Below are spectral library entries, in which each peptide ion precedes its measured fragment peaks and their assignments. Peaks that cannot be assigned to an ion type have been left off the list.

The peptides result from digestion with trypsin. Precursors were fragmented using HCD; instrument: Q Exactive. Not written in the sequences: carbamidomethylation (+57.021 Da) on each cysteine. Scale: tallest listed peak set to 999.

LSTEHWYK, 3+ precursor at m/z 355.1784
110.071 607 Imm-H
129.102 999 y1-H2O
130.086 734 y1-NH3
136.075 870 Imm-Y
147.112 878 y1
159.092 287 Imm-W
173.128 214 a2
310.175 429 y2
317.161 193 y4++
432.203 202 y6++
475.720 237 y7++
496.256 570 y3
633.313 375 y4
744.346 170 y5-H2O
762.355 221 y5
ID confidence: near certain